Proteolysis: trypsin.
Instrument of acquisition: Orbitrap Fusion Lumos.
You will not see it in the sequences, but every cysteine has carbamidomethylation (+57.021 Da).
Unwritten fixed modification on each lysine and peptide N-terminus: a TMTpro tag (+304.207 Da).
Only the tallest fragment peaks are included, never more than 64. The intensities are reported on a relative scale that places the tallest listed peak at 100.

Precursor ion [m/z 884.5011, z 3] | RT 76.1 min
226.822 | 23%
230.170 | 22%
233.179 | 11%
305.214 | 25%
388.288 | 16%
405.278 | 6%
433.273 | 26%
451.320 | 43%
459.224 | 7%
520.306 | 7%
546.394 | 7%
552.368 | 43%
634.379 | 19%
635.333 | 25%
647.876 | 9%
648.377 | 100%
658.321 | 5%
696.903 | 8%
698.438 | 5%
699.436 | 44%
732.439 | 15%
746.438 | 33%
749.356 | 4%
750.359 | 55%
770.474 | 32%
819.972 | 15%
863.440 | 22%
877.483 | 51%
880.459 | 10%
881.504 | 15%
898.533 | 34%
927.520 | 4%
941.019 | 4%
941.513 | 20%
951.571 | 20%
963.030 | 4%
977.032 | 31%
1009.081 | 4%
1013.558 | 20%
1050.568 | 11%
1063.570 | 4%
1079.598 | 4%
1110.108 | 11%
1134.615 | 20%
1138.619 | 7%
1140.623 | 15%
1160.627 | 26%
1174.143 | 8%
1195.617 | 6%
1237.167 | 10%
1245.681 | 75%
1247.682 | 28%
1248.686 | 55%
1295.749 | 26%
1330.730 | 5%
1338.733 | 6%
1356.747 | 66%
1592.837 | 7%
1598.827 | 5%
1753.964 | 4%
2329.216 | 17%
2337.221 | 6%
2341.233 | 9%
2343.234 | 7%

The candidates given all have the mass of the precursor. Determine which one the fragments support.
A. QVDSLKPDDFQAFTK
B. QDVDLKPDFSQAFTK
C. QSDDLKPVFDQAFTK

(C)

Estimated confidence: high
Fragment ions: 648.38 (b6++); 1356.75 (y9); 750.36 (b4); 877.48 (b10++); 699.44 (y3); 552.37 (y2); 451.32 (y1); 898.53 (y5); 746.44 (b8++); 770.47 (y4); 977.03 (b12++); 433.27 (b1); 1160.63 (y7); 1295.75 (b6); 635.33 (b3); 305.21 (whole tag); 863.44 (b5); 941.51 (b11++); 951.57 (y11++); 1013.56 (y6); 819.97 (b9++); 881.50 (y5-NH3); 1110.11 (y14++); 1050.57 (b13++); 696.90 (b7++); 546.39 (internal LK); 459.22 (internal PVFD); 520.31 (b2); 1338.73 (y9-H2O); 405.28 (a1); 658.32 (internal PVFDQA); 1753.96 (b10); 1009.08 (y12++)